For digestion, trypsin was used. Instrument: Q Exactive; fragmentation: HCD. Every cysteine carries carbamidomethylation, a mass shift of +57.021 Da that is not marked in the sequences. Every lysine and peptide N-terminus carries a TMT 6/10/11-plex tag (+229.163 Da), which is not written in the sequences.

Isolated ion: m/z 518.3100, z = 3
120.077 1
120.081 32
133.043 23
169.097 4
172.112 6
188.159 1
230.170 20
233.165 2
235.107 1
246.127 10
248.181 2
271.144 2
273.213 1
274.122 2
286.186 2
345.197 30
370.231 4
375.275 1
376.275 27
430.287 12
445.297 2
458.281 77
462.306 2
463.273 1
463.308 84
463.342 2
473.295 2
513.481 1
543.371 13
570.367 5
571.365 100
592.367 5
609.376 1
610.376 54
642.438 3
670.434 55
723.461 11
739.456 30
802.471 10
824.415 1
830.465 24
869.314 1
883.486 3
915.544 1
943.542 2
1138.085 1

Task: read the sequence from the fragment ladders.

The precursor m/z of 518.3100 at charge 3+ translates to a neutral mass of 1551.908 Da.

y ladder, starting at 19.018 for water plus a proton, read from the C-terminus:
y1 376.275: +357.257 = K(+229.16)
y2 463.308: +87.033 = S
y3 610.376: +147.068 = F
y4 723.461: +113.085 = L/I
y5 883.486: +160.025 = C(+57.02)
From the final y ion to the full peptide (MH+): 669.43 = a gap (residues unknown)

With a proton (1.007) as the starting point, the b ladder from the N-terminus reads:
b1 345.197: +344.190 = D with the terminal +229.16
b2 458.281: +113.084 = L/I
b3 571.365: +113.084 = L/I
b4 670.434: +99.069 = V
b5 830.465: +160.031 = C(+57.02)
b6 943.542: +113.077 = L/I
Whole peptide (MH+, less water) minus the last b ion: 591.36 = a gap (residues unknown)

The matching sequence is DLIVCLFSK, which has a calculated mass of 1551.910 Da. The steps do not tell L from I, so the letters chosen there are not shown by the ladders.

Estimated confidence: 99%
Assigned peaks:
- y1 +K, 376.275
- y2 +S, 463.308
- y3 +F, 610.376
- y4 +L, 723.461
- y5 +C, 883.486
- b1 +D, 345.197
- b2 +L, 458.281
- b3 +I, 571.365
- b4 +V, 670.434
- b5 +C, 830.465
- b6 +L, 943.542
- y2-H2O, 445.297
- y3-H2O, 592.367
- a2, 430.287
- a3, 543.371
- a4, 642.438
- a5, 802.471
- internal FS, 235.107
- internal CL-CO, 246.127
- internal CL, 274.122
- immonium F, 120.081
- immonium C(cam), 133.043
- tag ion, 230.170